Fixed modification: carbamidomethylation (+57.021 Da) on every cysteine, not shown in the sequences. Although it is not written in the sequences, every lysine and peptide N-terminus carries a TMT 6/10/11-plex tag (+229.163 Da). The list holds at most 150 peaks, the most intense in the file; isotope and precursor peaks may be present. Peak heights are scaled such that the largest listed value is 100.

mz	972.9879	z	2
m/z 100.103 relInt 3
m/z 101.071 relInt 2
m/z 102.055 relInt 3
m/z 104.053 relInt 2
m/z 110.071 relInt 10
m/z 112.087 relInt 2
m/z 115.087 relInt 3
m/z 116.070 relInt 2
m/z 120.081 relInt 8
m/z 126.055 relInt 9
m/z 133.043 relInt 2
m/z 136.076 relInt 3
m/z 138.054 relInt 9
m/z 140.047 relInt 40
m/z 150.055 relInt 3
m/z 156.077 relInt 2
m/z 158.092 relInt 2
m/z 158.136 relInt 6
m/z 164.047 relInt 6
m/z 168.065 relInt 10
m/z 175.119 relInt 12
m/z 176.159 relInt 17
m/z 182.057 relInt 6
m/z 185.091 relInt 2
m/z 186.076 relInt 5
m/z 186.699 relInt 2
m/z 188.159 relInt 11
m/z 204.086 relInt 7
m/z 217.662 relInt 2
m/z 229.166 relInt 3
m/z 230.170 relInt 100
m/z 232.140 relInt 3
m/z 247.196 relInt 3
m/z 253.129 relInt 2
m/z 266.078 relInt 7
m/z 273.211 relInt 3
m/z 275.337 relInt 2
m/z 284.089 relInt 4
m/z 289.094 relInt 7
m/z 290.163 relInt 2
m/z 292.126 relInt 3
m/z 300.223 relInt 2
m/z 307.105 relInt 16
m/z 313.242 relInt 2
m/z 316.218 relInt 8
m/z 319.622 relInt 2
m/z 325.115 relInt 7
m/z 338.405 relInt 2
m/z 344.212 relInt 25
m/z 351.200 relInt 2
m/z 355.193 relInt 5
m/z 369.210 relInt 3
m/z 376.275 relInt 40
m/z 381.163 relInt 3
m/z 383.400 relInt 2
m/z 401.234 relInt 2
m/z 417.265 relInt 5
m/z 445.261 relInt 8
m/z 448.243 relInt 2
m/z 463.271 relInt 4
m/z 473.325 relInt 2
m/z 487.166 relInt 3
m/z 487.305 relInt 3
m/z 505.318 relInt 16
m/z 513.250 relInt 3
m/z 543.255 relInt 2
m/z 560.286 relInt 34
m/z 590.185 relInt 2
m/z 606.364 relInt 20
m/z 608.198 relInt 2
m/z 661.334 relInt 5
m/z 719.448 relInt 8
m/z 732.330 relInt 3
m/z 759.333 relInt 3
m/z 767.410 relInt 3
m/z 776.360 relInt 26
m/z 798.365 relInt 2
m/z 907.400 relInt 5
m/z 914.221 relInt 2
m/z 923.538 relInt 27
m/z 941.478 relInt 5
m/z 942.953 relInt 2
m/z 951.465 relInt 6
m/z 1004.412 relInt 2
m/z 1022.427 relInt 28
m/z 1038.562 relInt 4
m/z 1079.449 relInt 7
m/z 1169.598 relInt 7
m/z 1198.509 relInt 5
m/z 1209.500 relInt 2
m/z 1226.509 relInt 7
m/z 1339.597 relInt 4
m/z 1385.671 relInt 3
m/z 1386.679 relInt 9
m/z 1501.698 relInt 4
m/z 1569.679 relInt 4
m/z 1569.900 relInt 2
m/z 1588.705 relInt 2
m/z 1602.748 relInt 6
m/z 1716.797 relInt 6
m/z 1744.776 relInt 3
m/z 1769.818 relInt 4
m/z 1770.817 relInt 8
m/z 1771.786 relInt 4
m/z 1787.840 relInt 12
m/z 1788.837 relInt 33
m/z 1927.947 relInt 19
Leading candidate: NTDTDMDGFLTEK (high)
Formula: C77[13C]8H135N17[15N]2O30S | Bond coverage: 12 of 12 | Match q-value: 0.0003 | From protein: Reticulocalbin-3 (NEMVEDRAFT_v1g248118, A7SYN5) | Residues: 316-328 | Organism: Nematostella vectensis | Measured neutral mass: 1943.961 Da
Ions assigned: 376.275 y1, 505.318 y2, 606.364 y3, 719.448 y4, 923.538 y6, 1038.562 y7, 1169.598 y8, 1385.671 y10, 344.212 b1, 445.261 b2, 560.286 b3, 661.334 b4, 776.360 b5, 907.400 b6, 1022.427 b7, 1079.449 b8, 1226.509 b9, 1339.597 b10, 1569.679 b12, 487.305 y2-H2O, 543.255 b3-NH3, 759.333 b5-NH3, 1004.412 b7-H2O, 1209.500 b9-NH3, 316.218 a1, 417.265 a2, 102.055 immonium E, 104.053 immonium M, 120.081 immonium F, 230.170 intact tag

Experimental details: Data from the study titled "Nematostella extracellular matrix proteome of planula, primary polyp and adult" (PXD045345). Derived from Nematostella vectensis. Sample conditions: material: decellularized mesoglea (extracellular matrix). Digestion of the proteins employed trypsin. Mass spectrometer: Q Exactive.